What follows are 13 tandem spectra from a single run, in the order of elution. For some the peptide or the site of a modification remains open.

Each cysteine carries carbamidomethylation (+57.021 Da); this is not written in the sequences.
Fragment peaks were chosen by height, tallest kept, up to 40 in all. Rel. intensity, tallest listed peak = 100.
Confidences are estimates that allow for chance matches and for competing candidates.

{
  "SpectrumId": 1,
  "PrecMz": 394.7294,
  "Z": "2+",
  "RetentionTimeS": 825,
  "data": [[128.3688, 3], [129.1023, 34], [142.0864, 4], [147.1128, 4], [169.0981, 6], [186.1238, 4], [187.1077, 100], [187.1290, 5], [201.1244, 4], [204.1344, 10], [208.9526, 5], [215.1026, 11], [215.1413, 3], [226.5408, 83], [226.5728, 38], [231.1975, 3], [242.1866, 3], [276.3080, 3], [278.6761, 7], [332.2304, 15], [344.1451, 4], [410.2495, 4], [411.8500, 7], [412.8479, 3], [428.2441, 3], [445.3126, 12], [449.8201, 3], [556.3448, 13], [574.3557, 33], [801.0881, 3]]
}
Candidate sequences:
1. DVELKGK	99%
Calculated monoisotopic mass: 787.4440 Da | Protein match: Phosphoglycerate kinase (pgk, A0A1M7T5Y9)
Labelled peaks:
y1-H2O: 129.1023
y1: 147.1128
y2-H2O: 186.1238
a2: 187.1077
y2: 204.1344
b2: 215.1026
internal LK: 242.1866
y5-H2O 2+: 278.6761
y3: 332.2304
b3: 344.1451
y4: 445.3126
y5-H2O: 556.3448
y5: 574.3557

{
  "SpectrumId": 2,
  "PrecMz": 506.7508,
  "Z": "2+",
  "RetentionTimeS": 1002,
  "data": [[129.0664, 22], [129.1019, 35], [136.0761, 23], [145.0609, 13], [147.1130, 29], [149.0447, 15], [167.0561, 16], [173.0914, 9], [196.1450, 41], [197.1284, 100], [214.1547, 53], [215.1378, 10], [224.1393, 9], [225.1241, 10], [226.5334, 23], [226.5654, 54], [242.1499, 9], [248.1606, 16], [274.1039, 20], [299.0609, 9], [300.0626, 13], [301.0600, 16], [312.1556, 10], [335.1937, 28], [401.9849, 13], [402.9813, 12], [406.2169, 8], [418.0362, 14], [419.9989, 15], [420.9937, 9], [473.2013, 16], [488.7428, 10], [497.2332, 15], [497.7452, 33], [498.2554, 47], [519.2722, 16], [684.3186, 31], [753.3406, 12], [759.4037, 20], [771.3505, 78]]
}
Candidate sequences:
1. QISGEYSTK	99%
Calculated monoisotopic mass: 1011.4873 Da | Protein match: Succinyl-diaminopimelate desuccinylase (SAMN02745226_01024, A0A1M7SL52)
Labelled peaks:
y1-H2O: 129.1019
immonium Y: 136.0761
internal SG: 145.0609
y1: 147.1130
a2: 214.1547
b2-H2O: 224.1393
b2-NH3: 225.1241
b2: 242.1499
y2: 248.1606
internal SGE: 274.1039
b3-NH3: 312.1556
y3: 335.1937
b5-H2O: 497.2332
precursor-H2O 2+: 497.7452
y4: 498.2554
y6: 684.3186
y7-H2O: 753.3406
y7: 771.3505

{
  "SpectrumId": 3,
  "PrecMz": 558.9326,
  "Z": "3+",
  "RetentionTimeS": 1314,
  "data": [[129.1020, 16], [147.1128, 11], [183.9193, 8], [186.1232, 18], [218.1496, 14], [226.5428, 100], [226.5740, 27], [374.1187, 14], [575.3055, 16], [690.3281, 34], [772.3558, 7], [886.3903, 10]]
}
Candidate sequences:
1. NVKDEEGNVDEEVAK	90%
Calculated monoisotopic mass: 1673.7744 Da | Protein match: Serine hydroxymethyltransferase (glyA, A0A1M7SDR7)
Labelled peaks:
y1-H2O: 129.1020
y1: 147.1128
a2: 186.1232
y2: 218.1496
internal DEE: 374.1187
y5: 575.3055
y6: 690.3281
b7: 772.3558
b8: 886.3903

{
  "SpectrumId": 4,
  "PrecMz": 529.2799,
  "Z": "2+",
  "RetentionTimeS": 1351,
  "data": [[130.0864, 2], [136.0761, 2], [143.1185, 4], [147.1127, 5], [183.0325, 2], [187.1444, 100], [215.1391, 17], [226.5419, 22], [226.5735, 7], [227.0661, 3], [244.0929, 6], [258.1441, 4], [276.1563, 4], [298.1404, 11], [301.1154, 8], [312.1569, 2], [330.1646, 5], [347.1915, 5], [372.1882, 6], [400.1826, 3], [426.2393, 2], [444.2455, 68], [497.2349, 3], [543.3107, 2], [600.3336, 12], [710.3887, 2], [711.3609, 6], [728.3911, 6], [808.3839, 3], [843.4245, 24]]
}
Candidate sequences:
1. TLDQGVPAEK	99%
Calculated monoisotopic mass: 1056.5451 Da | Protein match: Carbohydrate ABC transporter substrate-binding protein, CUT1 family (SAMN02745226_01831, A0A1M7TCI3)
Labelled peaks:
y1-NH3: 130.0864
y1: 147.1127
a2: 187.1444
b2: 215.1391
internal DQ: 244.0929
y2-H2O: 258.1441
y2: 276.1563
internal PAE: 298.1404
internal DQG: 301.1154
b3-H2O: 312.1569
b3: 330.1646
y3: 347.1915
internal DQGV: 400.1826
y4-H2O: 426.2393
y4: 444.2455
b5-H2O: 497.2349
y5: 543.3107
y6: 600.3336
y7-H2O: 710.3887
b7: 711.3609
y7: 728.3911
y8: 843.4245

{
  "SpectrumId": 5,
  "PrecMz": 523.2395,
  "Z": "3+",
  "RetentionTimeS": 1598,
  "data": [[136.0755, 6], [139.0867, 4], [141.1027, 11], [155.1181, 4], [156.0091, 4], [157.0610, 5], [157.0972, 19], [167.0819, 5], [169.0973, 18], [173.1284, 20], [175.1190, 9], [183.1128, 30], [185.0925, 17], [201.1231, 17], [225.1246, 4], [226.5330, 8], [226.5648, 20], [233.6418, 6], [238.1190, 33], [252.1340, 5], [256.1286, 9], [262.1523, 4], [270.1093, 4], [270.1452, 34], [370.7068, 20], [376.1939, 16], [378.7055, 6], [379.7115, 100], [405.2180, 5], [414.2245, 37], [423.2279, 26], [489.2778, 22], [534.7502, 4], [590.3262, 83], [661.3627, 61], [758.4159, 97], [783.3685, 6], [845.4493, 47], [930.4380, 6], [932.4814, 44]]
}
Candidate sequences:
1. EEIEHFSDDYKR	90%
Calculated monoisotopic mass: 1566.6951 Da | Protein match: M18 family aminopeptidase (SAMN02745226_00686, A0A1M7SBR1)
Labelled peaks:
immonium Y: 136.0755
y1: 175.1190
y3-NH3 2+: 225.1246
y3 2+: 233.6418
y6: 783.3685
y7: 930.4380
Apparently also in the isolation window: LSSPATLNSR, 2+, precursor 523.29. Ions: b2 201.1231, y2 262.1523, y3 376.1939, y4 489.2778, y5 590.3262, y6 661.3627, y7 758.4159, y8 845.4493, y9 932.4814

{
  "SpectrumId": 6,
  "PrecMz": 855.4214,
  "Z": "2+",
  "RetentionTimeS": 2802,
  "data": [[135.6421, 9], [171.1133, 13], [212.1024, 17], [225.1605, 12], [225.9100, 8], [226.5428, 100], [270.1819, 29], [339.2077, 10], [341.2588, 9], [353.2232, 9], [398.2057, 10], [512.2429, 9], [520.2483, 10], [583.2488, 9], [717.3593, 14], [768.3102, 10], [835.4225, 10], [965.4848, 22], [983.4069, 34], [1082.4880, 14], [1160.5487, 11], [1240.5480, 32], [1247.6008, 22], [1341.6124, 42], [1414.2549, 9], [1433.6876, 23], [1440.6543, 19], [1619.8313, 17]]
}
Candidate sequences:
1. IGVVTGTVSQGEDEYR	90%
Calculated monoisotopic mass: 1708.8268 Da | Protein match: DUF3798 domain-containing protein (SAMN02745226_01201, A0A1M7SS42)
Labelled peaks:
b2: 171.1133
b3: 270.1819
y10-H2O 2+: 583.2488
y6: 768.3102
y8: 983.4069
y9: 1082.4880
y11: 1240.5480
y12: 1341.6124
y13: 1440.6543

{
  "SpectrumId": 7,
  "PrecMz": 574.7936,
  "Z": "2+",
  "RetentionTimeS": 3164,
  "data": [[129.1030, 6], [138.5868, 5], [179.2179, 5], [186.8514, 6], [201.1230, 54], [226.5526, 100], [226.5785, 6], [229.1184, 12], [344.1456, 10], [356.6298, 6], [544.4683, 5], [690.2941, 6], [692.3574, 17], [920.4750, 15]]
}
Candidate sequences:
1. DLDISNIGSSK	90%
Calculated monoisotopic mass: 1147.5721 Da | Protein match: Oligoendopeptidase, pepF/M3 family (SAMN02745226_01250, A0A1M7SUY4)
Labelled peaks:
y1-H2O: 129.1030
a2: 201.1230
b2: 229.1184
b3: 344.1456
y7: 692.3574
y9: 920.4750

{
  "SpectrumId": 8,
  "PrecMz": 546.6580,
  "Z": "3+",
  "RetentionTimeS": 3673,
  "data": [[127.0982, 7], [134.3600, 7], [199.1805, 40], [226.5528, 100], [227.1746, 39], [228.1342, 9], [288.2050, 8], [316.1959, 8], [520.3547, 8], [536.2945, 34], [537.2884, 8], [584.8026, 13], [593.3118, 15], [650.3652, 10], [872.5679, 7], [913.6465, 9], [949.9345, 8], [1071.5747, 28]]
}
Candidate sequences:
1. ILILNPDNTVKEIR	90%
Calculated monoisotopic mass: 1636.9512 Da | Protein match: Aspartate 1-decarboxylase (panD, A0A1M7SVH9)
Labelled peaks:
a2: 199.1805
b2: 227.1746
internal LN: 228.1342
y2: 288.2050
y9 2+: 536.2945
y10-NH3 2+: 584.8026
y10 2+: 593.3118
y9: 1071.5747

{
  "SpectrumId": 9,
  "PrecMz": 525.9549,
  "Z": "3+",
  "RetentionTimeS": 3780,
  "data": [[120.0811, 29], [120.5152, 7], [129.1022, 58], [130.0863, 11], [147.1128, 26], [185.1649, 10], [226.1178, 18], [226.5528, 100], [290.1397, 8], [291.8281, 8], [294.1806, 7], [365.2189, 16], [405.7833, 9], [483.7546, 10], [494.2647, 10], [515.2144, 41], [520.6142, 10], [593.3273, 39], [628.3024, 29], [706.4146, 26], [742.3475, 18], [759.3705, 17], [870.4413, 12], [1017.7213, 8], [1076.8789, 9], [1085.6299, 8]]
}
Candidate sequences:
1. DRNEINKIVEAFK	99%
Calculated monoisotopic mass: 1574.8417 Da | Protein match: Uncharacterized conserved protein, DUF1015 family (SAMN02745226_00796, A0A1M7SDN8)
Labelled peaks:
immonium F: 120.0811
y1-H2O: 129.1022
y1-NH3: 130.0863
y1: 147.1128
y2: 294.1806
y3: 365.2189
b8-NH3 2+: 483.7546
y4: 494.2647
b4: 515.2144
y5: 593.3273
b5: 628.3024
y6: 706.4146
b6: 742.3475
b7: 870.4413

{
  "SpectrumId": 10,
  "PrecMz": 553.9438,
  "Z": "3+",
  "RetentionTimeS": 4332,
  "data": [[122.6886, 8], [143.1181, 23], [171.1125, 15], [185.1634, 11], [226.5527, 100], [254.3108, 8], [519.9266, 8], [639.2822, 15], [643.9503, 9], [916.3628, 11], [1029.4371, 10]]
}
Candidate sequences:
1. GLLVTFIDNHDMER	90%
Calculated monoisotopic mass: 1658.8086 Da | Protein match: Alpha-amylase (SAMN02745226_00350, A0A1M7RZ59)
Labelled peaks:
a2: 143.1181
b2: 171.1125
y10 2+: 639.2822
y7: 916.3628
y8: 1029.4371

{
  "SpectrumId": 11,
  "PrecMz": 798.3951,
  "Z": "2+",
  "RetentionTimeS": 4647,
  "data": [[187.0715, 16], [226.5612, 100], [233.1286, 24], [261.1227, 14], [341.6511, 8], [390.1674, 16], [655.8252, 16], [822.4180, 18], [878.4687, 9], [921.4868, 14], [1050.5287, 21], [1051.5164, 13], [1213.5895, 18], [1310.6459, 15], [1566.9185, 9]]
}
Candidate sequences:
1. EGVPYEVACMSIIK	90%
Calculated monoisotopic mass: 1594.7735 Da | Protein match: Iron(III) transport system substrate-binding protein (SAMN02745226_01381, A0A1M7SZ91)
Labelled peaks:
b2: 187.0715
internal PYE: 390.1674
y11 2+: 655.8252
y7: 822.4180
y8: 921.4868
y9: 1050.5287
y10: 1213.5895
y11: 1310.6459

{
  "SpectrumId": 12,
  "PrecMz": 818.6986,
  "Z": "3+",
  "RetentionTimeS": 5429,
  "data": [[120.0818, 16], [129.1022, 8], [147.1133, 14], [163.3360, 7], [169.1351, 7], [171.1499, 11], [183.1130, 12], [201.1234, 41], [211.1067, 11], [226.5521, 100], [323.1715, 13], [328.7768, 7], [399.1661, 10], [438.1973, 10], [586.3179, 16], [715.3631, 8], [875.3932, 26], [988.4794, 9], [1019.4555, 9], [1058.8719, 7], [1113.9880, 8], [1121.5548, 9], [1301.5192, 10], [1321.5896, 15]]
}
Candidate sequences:
1. EVGMFDVSHMGEFICEGPDAVK	90%
Calculated monoisotopic mass: 2453.0702 Da | Protein match: Aminomethyltransferase (gcvT, A0A1M7SI14)
Labelled peaks:
immonium F: 120.0818
y1-H2O: 129.1022
y1: 147.1133
a2: 201.1234
b2-H2O: 211.1067
b4-H2O: 399.1661
y8 2+: 438.1973
y6: 586.3179
y7: 715.3631
y8: 875.3932
y9: 988.4794
y18 2+: 1019.4555
b12-H2O: 1301.5192
y12: 1321.5896

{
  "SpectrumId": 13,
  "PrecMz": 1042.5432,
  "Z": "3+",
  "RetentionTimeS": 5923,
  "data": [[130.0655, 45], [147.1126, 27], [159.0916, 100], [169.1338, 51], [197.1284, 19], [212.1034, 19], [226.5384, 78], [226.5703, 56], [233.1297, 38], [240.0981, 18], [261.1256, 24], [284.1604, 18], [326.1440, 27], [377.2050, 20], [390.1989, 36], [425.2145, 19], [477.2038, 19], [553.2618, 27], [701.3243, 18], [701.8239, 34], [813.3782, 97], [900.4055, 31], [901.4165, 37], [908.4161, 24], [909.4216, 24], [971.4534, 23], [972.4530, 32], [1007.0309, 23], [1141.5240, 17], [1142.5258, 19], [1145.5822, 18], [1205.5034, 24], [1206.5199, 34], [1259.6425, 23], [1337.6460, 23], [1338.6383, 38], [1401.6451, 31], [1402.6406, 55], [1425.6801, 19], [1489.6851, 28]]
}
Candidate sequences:
1. IAPNNVNIYNPAFDVTEHELVTAIITEK	60%
Labelled peaks:
y2-NH3 2+: 130.0655
y1: 147.1126
y3: 377.2050
y18 2+: 1007.0309
y20 2+: 1145.5822
Apparently also in the isolation window: M(+15.99)IDTLFNGLAVEQWSPVSM(+15.99)ASPYYNEK, 3+, precursor 1041.49. Ions: b2 261.1256, y3 390.1989, b4 477.2038, y4 553.2618, y6 813.3782, y7 900.4055, b8 908.4161, y8 971.4534

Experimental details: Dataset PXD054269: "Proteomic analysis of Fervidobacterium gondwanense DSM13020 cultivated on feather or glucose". Taxon: Fervidobacterium gondwanense DSM 13020. Sample conditions: strain: DSM 13020; genome: CP126501. Protease: trypsin. Instrument | Orbitrap Exploris 480.